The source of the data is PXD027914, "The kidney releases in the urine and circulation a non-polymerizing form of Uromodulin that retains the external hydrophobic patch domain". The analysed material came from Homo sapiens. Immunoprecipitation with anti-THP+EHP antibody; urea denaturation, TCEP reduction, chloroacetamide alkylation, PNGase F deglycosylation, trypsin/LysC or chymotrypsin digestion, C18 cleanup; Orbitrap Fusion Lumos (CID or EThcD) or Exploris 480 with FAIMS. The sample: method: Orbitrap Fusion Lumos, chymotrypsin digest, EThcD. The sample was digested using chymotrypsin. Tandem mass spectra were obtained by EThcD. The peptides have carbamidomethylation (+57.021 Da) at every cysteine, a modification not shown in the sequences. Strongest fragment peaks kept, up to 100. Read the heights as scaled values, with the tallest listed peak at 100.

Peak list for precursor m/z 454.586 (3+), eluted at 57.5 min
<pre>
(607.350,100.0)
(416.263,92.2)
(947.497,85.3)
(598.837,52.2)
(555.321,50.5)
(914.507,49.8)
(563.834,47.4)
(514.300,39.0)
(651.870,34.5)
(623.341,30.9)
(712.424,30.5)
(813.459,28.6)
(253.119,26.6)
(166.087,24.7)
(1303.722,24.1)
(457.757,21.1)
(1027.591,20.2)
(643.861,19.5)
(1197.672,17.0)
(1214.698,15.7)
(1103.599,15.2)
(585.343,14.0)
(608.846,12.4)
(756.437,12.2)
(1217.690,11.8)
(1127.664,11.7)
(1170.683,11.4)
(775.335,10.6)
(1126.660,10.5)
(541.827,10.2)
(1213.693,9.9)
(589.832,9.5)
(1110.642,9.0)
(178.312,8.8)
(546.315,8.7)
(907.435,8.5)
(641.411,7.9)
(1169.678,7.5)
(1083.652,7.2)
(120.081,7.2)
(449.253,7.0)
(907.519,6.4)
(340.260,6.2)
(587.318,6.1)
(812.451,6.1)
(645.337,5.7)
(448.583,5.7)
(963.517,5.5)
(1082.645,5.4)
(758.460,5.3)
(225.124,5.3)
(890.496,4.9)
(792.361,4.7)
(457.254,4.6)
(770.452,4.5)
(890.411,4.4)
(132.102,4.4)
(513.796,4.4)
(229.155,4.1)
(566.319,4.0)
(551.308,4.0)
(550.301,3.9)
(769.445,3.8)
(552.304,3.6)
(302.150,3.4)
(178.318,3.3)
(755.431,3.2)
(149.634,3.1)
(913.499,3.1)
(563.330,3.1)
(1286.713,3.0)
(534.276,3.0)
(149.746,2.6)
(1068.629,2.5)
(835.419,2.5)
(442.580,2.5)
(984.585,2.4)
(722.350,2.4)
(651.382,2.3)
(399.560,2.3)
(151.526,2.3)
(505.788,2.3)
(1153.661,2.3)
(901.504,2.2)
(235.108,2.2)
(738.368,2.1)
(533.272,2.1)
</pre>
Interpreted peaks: 166.09 (y1); 253.12 (y2); 566.32 (y5); 623.34 (y6); 738.37 (y7); 835.42 (y8); 963.52 (y9); 449.25 (z4); 550.30 (z5); 722.35 (z7); 947.50 (z9); 1103.60 (z10); 552.30 (z10(2+)); 608.85 (z11(2+)); 505.79 (b9(2+)); 555.32 (b10(2+)); 598.84 (b11(2+)); 416.26 (c3); 641.41 (c5); 756.44 (c6); 813.46 (c7); 914.51 (c8); 457.76 (c8(2+)); 1027.59 (c9); 514.30 (c9(2+)); 1126.66 (c10); 563.83 (c10(2+)); 1213.69 (c11); 607.35 (c11(2+)); 235.11 (y2-H2O); 551.31 (y10-H2O(2+)); 1214.70 (y11-H2O); 1217.69 (z11+H); 225.12 (b2-H2O); 546.32 (b10-H2O(2+)); 589.83 (b11-H2O(2+)); 755.43 (c6-H); 812.45 (c7-H); 913.50 (c8-H); 448.58 (parent-H2O(3+)); 120.08 (immonium F); 1127.66 (c10 iso1)
Proposed sequence: ELRKPDGTLVSF (prob. 0.99)
Elemental formula: C61H100N16O19; Intensity explained: 72%; Backbone bonds with an ion: 11 of 11; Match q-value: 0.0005; Source protein: Out at first protein homolog (OAF, Q86UD1); Protein positions: 60-71; Measured neutral mass: 1360.736 Da; Stretches of unproven order: none